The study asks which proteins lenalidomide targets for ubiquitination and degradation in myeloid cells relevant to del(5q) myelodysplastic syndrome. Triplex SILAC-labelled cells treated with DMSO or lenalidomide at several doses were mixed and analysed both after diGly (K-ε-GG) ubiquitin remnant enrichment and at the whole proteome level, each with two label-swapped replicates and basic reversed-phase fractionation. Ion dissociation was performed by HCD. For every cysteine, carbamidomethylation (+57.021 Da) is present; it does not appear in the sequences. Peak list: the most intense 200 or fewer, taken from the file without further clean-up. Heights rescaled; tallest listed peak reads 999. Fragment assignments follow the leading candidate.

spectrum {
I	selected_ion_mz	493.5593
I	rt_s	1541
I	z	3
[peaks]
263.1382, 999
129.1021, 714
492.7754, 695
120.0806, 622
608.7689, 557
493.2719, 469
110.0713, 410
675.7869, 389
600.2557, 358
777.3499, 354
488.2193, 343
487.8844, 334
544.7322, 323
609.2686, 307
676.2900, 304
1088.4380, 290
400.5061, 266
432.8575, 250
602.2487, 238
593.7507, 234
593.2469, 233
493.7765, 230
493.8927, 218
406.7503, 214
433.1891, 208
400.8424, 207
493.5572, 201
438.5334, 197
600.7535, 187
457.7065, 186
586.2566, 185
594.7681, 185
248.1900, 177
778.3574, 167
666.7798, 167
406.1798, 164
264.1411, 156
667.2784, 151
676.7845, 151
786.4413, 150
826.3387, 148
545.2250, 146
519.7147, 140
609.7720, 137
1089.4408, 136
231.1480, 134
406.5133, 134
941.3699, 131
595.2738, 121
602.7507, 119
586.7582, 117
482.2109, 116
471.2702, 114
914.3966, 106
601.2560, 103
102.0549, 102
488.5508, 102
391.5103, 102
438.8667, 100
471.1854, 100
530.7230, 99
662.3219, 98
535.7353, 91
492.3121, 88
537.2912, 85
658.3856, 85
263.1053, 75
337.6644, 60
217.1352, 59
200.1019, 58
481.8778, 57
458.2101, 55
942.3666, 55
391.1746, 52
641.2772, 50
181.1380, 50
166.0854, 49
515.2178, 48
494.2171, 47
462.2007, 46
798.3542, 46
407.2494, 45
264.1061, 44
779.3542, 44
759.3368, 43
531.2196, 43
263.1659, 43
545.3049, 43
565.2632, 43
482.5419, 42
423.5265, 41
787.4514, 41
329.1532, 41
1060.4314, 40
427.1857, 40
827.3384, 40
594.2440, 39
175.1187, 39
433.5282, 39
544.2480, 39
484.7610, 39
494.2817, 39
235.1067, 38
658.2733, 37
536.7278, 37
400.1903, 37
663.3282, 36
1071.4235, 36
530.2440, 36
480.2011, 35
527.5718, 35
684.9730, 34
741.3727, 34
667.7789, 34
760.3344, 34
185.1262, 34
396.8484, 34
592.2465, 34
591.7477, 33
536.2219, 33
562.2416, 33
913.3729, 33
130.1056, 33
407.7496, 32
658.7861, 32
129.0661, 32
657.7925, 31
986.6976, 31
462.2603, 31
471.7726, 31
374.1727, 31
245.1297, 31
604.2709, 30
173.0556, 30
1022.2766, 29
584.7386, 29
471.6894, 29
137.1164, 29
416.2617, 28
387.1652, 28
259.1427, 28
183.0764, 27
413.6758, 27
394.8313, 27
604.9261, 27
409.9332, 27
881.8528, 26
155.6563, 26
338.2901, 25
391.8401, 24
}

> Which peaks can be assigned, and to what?
y1 +F (166.09); y2 +P (263.14); y5 +RNE (662.32); y6 +D (777.35); y7^2 +H (457.71); y10^2 +DSS (602.25); y11^2 +F (675.79); b5 (565.26); b9^2 (544.25); b10^2 +E (608.77); y2-18 (245.13); y6-18 (759.34); y9-17^2 (536.22); y10-18^2 (593.25); y11-18^2 (666.78); b2-17 (259.14); b3-17 (374.17); b9-17^2 (535.74); b10-17^2 (600.26); precursor-17^3 (487.88); precursor^3 (493.56); int. RNE (400.19); int. DRNE (515.22); Imm-E (102.05); Imm-H (110.07); Imm-F (120.08); y2 13C (264.14); y7^2 13C (458.21); precursor-17^3 13C (488.22); precursor-17^3 13C2 (488.55); precursor^3 13C (493.89); y9-17^2 13C (536.73); y10-18^2 13C (593.75); b10-17^2 13C (600.75); b10-17^2 13C2 (601.26); y10^2 13C (602.75); b10^2 13C (609.27); b10^2 13C2 (609.77); y5 13C (663.33); y11-18^2 13C (667.28); y11-18^2 13C2 (667.78); y11^2 13C (676.29); y6-18 13C (760.33); y6 13C (778.36); y6 13C2 (779.35)

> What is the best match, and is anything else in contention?
KFDSSHDRNEPF
Posterior probability: 99%

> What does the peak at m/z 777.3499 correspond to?
The identity of the m/z 777.3499 peak is y6: the last 6 residues (DRNEPF), charge 1+.